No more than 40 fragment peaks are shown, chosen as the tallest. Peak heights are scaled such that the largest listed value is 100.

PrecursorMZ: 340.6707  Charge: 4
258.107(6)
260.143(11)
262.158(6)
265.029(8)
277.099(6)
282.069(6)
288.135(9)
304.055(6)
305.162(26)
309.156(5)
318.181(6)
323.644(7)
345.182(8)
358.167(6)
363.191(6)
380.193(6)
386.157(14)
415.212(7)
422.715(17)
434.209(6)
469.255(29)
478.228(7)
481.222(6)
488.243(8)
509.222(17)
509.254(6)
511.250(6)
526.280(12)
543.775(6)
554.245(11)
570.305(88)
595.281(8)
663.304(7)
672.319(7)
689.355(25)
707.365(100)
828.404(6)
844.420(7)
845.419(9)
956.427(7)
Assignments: 707.365 -> y5+, 570.305 -> y4+, 469.255 -> y3+, 305.162 -> y2-NH3+, 689.355 -> y5-H2O+, 422.715 -> y6++, 260.143 -> internal-C[Propionamide]I-CO, 288.135 -> internal-C[Propionamide]I, 345.182 -> y5-H2O++, 844.420 -> y6+, 478.228 -> y7-H2O++, 956.427 -> y7-NH3+, 543.775 -> y8++, 380.193 -> internal-IEH
Peptide call: VC[Propionamide]IEHHTFFR
Assignment confidence: 99%
Modified residues: propionamide on C2; Calculated mass: 1358.6554 Da; Mass error: -1.2 ppm; Cleavages seen: 5 of 9; Source protein: Band 4.1-like protein 1 (EPB41L1, Q9H4G0); Position in protein: 366-375; Neutral mass: 1358.654 Da

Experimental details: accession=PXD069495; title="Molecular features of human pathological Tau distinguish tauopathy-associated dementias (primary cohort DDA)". The sample analysed here came from Homo sapiens. Sample details: material: cerebral cortex; clinical group: chronic traumatic encephalopathy; extract: sarkosyl-insoluble fraction. Proteins were subjected to digestion with trypsin. Instrument = timsTOF Pro.